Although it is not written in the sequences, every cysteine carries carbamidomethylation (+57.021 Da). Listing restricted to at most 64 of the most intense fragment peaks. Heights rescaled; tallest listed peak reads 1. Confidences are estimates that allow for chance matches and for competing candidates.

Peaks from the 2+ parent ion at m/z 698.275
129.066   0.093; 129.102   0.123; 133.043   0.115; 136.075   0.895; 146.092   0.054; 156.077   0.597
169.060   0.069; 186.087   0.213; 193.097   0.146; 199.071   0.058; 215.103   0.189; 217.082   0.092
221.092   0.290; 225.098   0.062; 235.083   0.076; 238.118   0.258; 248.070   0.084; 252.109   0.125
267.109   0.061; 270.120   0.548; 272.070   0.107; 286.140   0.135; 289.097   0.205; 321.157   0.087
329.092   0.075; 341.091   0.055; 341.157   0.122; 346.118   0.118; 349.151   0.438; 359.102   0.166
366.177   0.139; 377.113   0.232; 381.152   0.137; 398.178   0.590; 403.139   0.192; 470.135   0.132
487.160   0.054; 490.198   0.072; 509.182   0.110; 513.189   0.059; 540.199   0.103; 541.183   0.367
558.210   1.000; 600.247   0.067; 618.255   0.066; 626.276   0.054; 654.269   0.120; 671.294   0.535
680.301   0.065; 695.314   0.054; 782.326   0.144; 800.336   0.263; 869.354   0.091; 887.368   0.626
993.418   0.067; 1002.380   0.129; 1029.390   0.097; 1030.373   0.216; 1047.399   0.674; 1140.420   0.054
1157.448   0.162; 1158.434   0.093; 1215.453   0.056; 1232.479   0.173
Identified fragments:
156.08: y(1)
270.12: y(2)
341.16: y(3)
398.18: y(4)
558.21: y(5)
671.29: y(6)
800.34: y(7)
887.37: y(8)
1047.40: y(9)
1232.48: y(11)
221.09: b(2)
349.15: b(3)
509.18: b(4)
252.11: y(2)-H2O
381.15: y(4)-NH3
541.18: y(5)-NH3
654.27: y(6)-NH3
782.33: y(7)-H2O
869.35: y(8)-H2O
1029.39: y(9)-H2O
1030.37: y(9)-NH3
1157.45: y(10)-H2O
1158.43: y(10)-NH3
1215.45: y(11)-NH3
193.10: a(2)
321.16: a(3)
129.07: internal-GA
186.09: internal-GQ
199.07: internal-SE-H2O
217.08: internal-SE
248.07: internal-CS
289.10: internal-QC
346.12: internal-GQC
359.10: internal-CSE-H2O
377.11: internal-CSE
403.14: internal-CGAN
490.20: internal-CSEI
133.04: immonium C(cam)
136.08: immonium Y
Call: YGQCSEICGANH [99%]
Modified residues: only the fixed ones
Calculated monoisotopic mass: 1394.5343 Da
Matched intensity: 82%
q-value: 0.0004
Protein's organism: Caenorhabditis elegans
Neutral mass: 1394.535 Da

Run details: The specimen is from Caenorhabditis elegans. Proteins were cut into peptides with chymotrypsin.